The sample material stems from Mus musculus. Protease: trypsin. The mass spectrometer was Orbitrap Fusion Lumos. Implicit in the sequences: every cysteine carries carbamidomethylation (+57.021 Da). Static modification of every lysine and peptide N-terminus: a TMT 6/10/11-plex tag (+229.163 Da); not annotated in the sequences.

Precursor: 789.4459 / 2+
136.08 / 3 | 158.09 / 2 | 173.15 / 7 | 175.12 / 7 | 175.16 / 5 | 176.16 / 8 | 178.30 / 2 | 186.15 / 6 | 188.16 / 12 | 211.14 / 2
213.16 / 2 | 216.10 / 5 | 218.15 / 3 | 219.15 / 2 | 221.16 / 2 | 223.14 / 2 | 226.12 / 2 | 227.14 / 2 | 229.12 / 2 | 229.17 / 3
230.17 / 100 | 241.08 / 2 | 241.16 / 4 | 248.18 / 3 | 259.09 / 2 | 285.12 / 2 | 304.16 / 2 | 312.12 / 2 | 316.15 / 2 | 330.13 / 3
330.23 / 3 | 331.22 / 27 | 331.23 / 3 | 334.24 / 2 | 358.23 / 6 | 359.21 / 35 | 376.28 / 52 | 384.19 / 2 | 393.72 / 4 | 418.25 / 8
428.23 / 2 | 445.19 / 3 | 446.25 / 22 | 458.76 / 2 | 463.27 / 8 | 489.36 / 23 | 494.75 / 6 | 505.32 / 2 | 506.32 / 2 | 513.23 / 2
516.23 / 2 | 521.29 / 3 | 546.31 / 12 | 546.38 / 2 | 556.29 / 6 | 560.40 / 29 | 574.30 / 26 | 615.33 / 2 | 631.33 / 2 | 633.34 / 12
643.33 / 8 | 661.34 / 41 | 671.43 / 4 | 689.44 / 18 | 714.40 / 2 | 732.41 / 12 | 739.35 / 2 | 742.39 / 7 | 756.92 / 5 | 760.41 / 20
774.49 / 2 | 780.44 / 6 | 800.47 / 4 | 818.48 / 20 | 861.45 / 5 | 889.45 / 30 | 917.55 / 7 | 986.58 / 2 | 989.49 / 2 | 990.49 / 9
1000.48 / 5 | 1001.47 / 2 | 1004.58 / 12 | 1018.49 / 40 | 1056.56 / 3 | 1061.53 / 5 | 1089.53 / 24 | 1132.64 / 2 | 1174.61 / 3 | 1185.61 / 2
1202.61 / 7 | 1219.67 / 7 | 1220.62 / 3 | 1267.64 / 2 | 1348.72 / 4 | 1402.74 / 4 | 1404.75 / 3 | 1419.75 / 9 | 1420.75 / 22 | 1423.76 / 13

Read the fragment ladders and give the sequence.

Given a precursor m/z of 789.4459 and a charge of 2+, the neutral mass equals 1576.877 Da.

Reading from the C-terminal end, the y series starts at water plus a proton (19.018):
y1 376.28: +357.26 = K(+229.16)
y2 489.36: +113.08 = L/I
y3 560.40: +71.04 = A
y4 689.44: +129.04 = E
y5 818.48: +129.04 = E
y6 917.55: +99.07 = V
y7 1004.58: +87.03 = S
y8 1132.64: +128.06 = Q
y9 1219.67: +87.03 = S
From the last y ion up to MH+: 358.21 = E with the terminal +229.16

Take a proton (1.007) as the start and read the b series from the N-terminus:
b1 359.21: +358.20 = E with the terminal +229.16
b2 446.25: +87.04 = S
b3 574.30: +128.05 = Q
b4 661.34: +87.04 = S
b5 760.41: +99.07 = V
b6 889.45: +129.04 = E
b7 1018.49: +129.04 = E
b8 1089.53: +71.04 = A
b9 1202.61: +113.08 = L/I
Going from the last b ion to the whole peptide (MH+ minus water): 357.26 = K(+229.16)

The matched sequence, ESQSVEEALK, has a theoretical mass of 1576.871 Da. Caveat: nothing in these steps tells L from I.

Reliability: 99%
Fragment matches: y1 376.28, y2 489.36, y3 560.40, y4 689.44, y5 818.48, y6 917.55, y7 1004.58, y8 1132.64, y9 1219.67, b1 359.21, b2 446.25, b3 574.30, b4 661.34, b5 760.41, b6 889.45, b7 1018.49, b8 1089.53, b9 1202.61, y4-H2O 671.43, y5-H2O 800.47, y7-H2O 986.58, b2-H2O 428.23, b3-H2O 556.29, b4-H2O 643.33, b5-H2O 742.39, b7-H2O 1000.48, b7-NH3 1001.47, a1 331.22, a2 418.25, a3 546.31, a4 633.34, a5 732.41, a6 861.45, a7 990.49, a8 1061.53, a9 1174.61, p-H2O^2 780.44, int. SQ 216.10, int. VE 229.12, int. EE-H2O 241.08, int. EE 259.09, int. EEA-H2O 312.12, int. SVE 316.15, int. EEA 330.13, int. SVEE 445.19, intact tag 230.17